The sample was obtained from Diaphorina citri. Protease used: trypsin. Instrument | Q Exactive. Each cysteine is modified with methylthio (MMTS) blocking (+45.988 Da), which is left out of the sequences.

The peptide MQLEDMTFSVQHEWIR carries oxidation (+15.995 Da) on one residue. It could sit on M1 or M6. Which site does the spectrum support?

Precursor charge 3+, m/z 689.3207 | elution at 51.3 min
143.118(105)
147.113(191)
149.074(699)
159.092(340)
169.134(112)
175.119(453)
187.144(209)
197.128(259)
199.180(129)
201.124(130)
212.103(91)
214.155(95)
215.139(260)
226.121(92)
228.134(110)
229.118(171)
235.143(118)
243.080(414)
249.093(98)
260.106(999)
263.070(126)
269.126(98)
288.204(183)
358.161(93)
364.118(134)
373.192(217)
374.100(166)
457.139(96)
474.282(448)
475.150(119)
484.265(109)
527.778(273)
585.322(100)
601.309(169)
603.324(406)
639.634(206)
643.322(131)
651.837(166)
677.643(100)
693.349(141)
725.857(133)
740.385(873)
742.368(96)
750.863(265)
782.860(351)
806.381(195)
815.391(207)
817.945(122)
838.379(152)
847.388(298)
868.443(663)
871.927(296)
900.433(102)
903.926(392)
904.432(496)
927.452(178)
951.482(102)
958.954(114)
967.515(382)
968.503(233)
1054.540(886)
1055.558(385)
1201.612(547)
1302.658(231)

M6, not M1, is consistent with b2 at 260.106, y12++ at 782.860 and y14++ at 903.926. M6 is the site: MQLEDM[+15.9949]TFSVQHEWIR.

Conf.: 0.99
Fragment annotation:
m/z 159.092: immonium W
m/z 175.119: y1
m/z 228.134: VQ internal
m/z 243.080: b2-NH3
m/z 249.093: M[+15.9949]T internal
m/z 260.106: b2
m/z 263.070: DM[+15.9949] internal
m/z 288.204: y2
m/z 358.161: LED internal
m/z 364.118: DM[+15.9949]T internal
m/z 373.192: b3
m/z 474.282: y3
m/z 484.265: y7++
m/z 527.778: y8++
m/z 585.322: y4-H2O
m/z 601.309: y9++
m/z 603.324: y4
m/z 643.322: y10-NH3++
m/z 651.837: y10++
m/z 740.385: y5
m/z 750.863: y12-CH4SO++
m/z 782.860: y12++
m/z 815.391: y13-CH4SO++
m/z 838.379: y13-H2O++
m/z 847.388: y13++
m/z 868.443: y6
m/z 871.927: y14-CH4SO++
m/z 903.926: y14++
m/z 904.432: y14++ 13C
m/z 958.954: y15-H2O++
m/z 967.515: y7
m/z 1054.540: y8
m/z 1201.612: y9
m/z 1302.658: y10